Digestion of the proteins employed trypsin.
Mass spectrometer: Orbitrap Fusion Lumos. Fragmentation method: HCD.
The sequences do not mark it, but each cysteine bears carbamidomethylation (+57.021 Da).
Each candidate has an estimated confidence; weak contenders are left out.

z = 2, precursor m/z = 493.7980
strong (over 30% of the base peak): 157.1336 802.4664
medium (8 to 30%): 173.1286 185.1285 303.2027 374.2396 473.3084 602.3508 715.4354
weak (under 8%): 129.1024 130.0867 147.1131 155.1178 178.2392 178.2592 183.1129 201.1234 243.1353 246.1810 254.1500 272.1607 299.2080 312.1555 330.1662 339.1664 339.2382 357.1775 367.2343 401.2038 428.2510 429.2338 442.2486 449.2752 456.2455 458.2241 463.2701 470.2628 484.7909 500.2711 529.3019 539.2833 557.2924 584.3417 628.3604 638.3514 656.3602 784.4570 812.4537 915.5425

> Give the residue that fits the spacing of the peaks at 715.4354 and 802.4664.
The two peaks differ by 87.0310; this matches serine (S), residue mass 87.0320.

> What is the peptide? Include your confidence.
ALSLEVAGVK
Est. probability: 99%

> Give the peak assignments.
147.1131 y1 | 246.1810 y2 | 303.2027 y3 | 374.2396 y4 | 473.3084 y5 | 602.3508 y6 | 715.4354 y7 | 802.4664 y8 | 915.5425 y9 | 185.1285 b2 | 272.1607 b3 | 129.1024 y1-18 | 130.0867 y1-17 | 584.3417 y6-18 | 784.4570 y8-18 | 449.2752 y9-18^2 | 254.1500 b3-18 | 367.2343 b4-18 | 157.1336 a2 | 484.7909 p-18^2 | 173.1286 int LS-28 | 183.1129 int LS-18 | 201.1234 int LS | 243.1353 int LE | 312.1555 int SLE-18 | 330.1662 int SLE | 357.1775 int EVAG | 429.2338 int SLEV

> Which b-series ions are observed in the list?
b2 and b3.

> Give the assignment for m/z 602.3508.
The m/z 602.3508 peak is y6, meaning the last 6 residues (EVAGVK), charge 1+.